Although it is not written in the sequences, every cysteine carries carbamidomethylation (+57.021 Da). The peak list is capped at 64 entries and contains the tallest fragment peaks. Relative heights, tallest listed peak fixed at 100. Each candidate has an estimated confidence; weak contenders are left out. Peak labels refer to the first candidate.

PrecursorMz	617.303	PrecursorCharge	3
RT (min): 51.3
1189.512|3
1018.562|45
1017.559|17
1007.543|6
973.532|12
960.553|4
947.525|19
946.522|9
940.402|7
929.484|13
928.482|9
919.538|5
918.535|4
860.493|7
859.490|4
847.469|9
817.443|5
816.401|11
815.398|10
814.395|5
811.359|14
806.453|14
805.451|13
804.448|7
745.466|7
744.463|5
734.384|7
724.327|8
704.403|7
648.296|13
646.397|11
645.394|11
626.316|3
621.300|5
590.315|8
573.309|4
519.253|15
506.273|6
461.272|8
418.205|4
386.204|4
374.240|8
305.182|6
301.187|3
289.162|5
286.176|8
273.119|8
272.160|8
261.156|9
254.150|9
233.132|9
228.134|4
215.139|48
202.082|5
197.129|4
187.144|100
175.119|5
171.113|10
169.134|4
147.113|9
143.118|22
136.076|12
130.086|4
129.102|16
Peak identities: 175.119 is y1 +R, 289.162 is y2 +N, 418.205 is y3 +E, 519.253 is y4 +T, 648.296 is y5 +E, 811.359 is y6 +Y, 940.402 is y7 +E, 171.113 is b2 +GI, 272.160 is b3 +T, 1189.512 is y9-NH3, 724.327 is y12-H2O^2+, 254.150 is b3-H2O, 143.118 is a2, 136.076 is immonium Y
Proposed peptides: {"GITIATSH(+15.99)IEYETENR": 0.70}

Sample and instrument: Species listed for the study: Sulfurospirillum multivorans and Sulfurospirillum cavolei NBRC 109482. Protease: trypsin. Peptides were fragmented with HCD and the spectra were recorded on Orbitrap Fusion.